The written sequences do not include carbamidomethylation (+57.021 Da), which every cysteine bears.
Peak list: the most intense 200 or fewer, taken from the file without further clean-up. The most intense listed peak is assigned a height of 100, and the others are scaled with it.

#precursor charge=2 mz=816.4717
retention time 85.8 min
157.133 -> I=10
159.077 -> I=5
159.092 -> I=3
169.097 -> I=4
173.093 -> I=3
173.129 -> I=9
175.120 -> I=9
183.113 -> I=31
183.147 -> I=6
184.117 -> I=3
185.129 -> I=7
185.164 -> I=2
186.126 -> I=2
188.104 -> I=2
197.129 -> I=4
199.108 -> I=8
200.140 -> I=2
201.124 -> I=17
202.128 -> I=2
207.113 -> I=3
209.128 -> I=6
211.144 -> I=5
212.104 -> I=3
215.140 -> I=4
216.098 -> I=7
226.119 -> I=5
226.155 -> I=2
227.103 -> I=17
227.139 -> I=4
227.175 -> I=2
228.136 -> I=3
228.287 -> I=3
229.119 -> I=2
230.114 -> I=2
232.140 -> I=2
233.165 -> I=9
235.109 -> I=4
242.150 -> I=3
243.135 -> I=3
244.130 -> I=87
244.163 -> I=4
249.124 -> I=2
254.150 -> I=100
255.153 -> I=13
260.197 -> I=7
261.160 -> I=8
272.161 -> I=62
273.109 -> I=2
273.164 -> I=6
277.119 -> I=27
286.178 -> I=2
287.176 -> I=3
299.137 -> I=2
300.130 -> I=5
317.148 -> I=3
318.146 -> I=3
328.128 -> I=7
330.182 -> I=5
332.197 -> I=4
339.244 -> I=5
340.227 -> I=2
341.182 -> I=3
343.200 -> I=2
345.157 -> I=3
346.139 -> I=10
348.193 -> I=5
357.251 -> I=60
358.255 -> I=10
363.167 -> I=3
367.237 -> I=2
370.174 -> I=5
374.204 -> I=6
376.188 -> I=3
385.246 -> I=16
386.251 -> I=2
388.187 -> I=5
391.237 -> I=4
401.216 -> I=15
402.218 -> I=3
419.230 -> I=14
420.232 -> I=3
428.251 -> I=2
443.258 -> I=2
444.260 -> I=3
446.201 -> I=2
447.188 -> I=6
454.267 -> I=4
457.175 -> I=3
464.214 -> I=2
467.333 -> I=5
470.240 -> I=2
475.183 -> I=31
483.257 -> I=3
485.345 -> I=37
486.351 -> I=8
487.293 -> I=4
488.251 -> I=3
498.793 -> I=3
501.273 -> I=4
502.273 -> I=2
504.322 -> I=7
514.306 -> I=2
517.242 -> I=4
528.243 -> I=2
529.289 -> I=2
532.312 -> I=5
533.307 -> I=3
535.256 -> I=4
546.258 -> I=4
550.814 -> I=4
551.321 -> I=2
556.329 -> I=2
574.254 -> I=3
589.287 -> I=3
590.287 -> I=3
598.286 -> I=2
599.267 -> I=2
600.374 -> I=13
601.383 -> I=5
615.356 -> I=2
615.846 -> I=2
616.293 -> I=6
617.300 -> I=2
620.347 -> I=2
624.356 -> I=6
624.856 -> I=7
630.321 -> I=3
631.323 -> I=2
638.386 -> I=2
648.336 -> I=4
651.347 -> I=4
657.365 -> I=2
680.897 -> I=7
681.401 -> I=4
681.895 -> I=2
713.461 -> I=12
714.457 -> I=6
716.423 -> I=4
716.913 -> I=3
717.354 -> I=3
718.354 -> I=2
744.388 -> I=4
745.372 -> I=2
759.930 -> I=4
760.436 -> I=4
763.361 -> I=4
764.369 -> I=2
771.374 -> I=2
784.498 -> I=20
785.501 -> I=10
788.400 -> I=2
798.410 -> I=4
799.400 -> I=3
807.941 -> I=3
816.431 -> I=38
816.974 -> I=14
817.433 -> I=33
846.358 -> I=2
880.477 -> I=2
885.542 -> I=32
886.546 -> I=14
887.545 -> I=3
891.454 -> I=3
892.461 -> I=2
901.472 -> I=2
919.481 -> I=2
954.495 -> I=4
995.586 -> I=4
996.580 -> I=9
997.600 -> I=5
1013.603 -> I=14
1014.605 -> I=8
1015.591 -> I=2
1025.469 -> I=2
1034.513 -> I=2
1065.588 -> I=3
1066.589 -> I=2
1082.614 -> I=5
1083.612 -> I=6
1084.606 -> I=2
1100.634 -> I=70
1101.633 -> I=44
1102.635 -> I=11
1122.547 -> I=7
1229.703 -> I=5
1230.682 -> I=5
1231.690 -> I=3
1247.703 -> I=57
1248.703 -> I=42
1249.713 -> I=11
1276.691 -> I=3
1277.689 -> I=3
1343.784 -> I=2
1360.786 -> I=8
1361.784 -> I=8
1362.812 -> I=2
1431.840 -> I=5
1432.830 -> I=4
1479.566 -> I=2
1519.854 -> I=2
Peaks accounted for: y2 +LK = 260.197, y3 +P = 357.251, y4 +K = 485.345, y5 +D = 600.374, y6 +L = 713.461, y7 +A = 784.498, y8 +T = 885.542, y9 +Q = 1013.603, y10 +S = 1100.634, y10++ = 550.814, y11 +F = 1247.703, y11++ = 624.356, y12 +L = 1360.786, y12++ = 680.897, y13 +A = 1431.840, y13++ = 716.423, y14++ +S = 759.930, b2 +LS = 201.124, b3 +A = 272.161, b4 +L = 385.246, b5 +F = 532.312, b9 = 919.481, y3-NH3 = 340.227, y4-H2O = 467.333, y9-H2O = 995.586, y9-NH3 = 996.580, y9-NH3++ = 498.793, y10-H2O = 1082.614, y10-NH3 = 1083.612, y11-H2O = 1229.703, y11-NH3 = 1230.682, y11-H2O++ = 615.356, y11-NH3++ = 615.846, b2-H2O = 183.113, b3-H2O = 254.150, b4-H2O = 367.237, b5-H2O = 514.306, b9-H2O = 901.472, a2 = 173.129, a3 = 244.163, a5 = 504.322, internal AL-CO = 157.133, internal SA = 159.077, internal TA = 173.093, internal AL = 185.129, internal SQ-CO = 188.104, internal FS-CO = 207.113, internal PL = 211.144, internal QT-H2O = 212.104, internal SQ = 216.098, internal KP = 226.155, internal LD = 229.119, internal QT = 230.114, internal LF-CO = 233.165, internal FS = 235.109, internal DK = 244.130, internal LF = 261.160, internal TAL = 286.178, internal SQT-H2O = 299.137, internal SQT = 317.148, internal LFS-H2O = 330.182, internal ALF = 332.197, internal DKP = 341.182, internal FSQ-H2O = 345.157, internal LFS = 348.193, internal FSQ = 363.167, internal SQTA = 388.187, internal SALF = 419.230, internal ALDK = 428.251, internal LDKP = 454.267, internal FSQT = 464.214, b2-H2O isotope = 184.117, b2 isotope = 202.128, b3-H2O isotope = 255.153, b3 isotope = 273.164, y3 isotope = 358.255, b4 isotope = 386.251, internal SALF isotope = 420.232, y4 isotope = 486.351, y10++ isotope = 551.321, y5 isotope = 601.383, y11++ isotope = 624.856, y12++ isotope = 681.401, y14++ isotope = 760.436, y7 isotope = 785.501, y8 isotope = 886.546, y8 2nd isotope = 887.545, y9 isotope = 1014.605, y10-NH3 isotope = 1084.606, y10 isotope = 1101.633, y10 2nd isotope = 1102.635, y11-NH3 isotope = 1231.690, y11 isotope = 1248.703, y11 2nd isotope = 1249.713, y12 isotope = 1361.784
Matches:
1. LSALFSQTALDKPLK (99%)
Elemental formula: C75H126N18O22 | Protein: Aminopeptidase (101743240, I3VR81) | Species: Bombyx mori | Observed mass: 1630.929 Da | Order taken from the database: L14-K15

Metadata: The sample material stems from Bombyx mori. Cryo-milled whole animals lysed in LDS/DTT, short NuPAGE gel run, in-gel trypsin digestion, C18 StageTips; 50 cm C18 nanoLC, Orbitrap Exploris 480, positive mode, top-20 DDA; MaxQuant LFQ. Recorded for this sample: material: whole animal; time: egg, freshly laid (white); stage: egg. Proteolytic enzyme: trypsin. Instrument: Orbitrap Exploris 480; fragmentation: HCD.